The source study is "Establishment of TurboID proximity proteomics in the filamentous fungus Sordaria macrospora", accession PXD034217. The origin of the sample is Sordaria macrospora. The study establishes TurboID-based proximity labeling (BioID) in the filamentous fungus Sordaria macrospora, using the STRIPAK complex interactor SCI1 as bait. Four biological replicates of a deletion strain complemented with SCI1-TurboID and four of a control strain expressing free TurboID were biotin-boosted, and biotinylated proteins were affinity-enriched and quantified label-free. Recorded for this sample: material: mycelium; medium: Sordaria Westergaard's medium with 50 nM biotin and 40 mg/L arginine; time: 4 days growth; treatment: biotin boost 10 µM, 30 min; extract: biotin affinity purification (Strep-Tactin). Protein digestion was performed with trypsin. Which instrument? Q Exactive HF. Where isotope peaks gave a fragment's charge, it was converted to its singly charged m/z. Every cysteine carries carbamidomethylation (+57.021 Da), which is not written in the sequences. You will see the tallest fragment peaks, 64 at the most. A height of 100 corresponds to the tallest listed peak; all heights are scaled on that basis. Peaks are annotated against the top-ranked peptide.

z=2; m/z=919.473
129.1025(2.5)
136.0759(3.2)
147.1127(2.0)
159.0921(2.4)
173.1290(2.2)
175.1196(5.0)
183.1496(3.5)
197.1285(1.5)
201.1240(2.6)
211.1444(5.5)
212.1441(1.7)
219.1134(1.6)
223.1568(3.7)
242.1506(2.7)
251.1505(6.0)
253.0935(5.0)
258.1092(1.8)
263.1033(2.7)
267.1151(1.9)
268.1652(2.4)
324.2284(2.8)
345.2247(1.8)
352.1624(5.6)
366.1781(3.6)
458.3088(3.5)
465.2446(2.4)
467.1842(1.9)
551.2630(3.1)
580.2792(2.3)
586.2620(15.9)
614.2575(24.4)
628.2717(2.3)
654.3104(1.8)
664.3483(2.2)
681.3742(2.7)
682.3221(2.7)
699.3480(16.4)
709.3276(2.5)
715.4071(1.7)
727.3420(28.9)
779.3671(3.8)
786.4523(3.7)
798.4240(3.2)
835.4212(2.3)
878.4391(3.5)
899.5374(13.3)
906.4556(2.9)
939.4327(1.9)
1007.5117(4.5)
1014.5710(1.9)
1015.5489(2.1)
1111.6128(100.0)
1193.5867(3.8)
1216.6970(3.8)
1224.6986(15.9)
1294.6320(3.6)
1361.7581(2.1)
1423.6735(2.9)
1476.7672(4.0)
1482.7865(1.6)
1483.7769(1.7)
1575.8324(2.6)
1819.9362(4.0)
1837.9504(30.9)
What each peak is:
* 175.1196 = y(1)
* 183.1496 = internal LP-CO
* 211.1444 = internal LP
* 223.1568 = internal HL-CO
* 251.1505 = internal HL
* 253.0935 = internal DH
* 258.1092 = internal QE
* 263.1033 = b(2)
* 345.2247 = y(3)
* 352.1624 = internal VDH
* 366.1781 = internal DHL
* 458.3088 = y(4)
* 465.2446 = internal VDHL
* 586.2620 = a(5)
* 614.2575 = b(5)
* 654.3104 = internal PDLAQE
* 681.3742 = y(12)^2
* 699.3480 = a(6)
* 709.3276 = b(6)-H2O
* 715.4071 = y(6)
* 727.3420 = b(6)
* 786.4523 = y(7)
* 899.5374 = y(8)
* 939.4327 = b(8)
* 1014.5710 = y(9)
* 1111.6128 = y(10)
* 1224.6986 = y(11)
* 1361.7581 = y(12)
* 1837.9504 = precursor
Best candidate: FDVDHLPDLAQELGIR, 99%
Elemental formula: C82H128N22O26
Monoisotopic mass: 1836.9370 Da
Backbone bonds with an ion: 11 of 15
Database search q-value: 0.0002
Protein: Thioredoxin domain-containing protein (SMACR_04684, A0A8S8ZNI7)
Taxon: Sordaria macrospora
Measured neutral mass: 1836.931 Da
Order not shown by the fragments: F1-D2, V3-D4, Q11-E12, G14-I15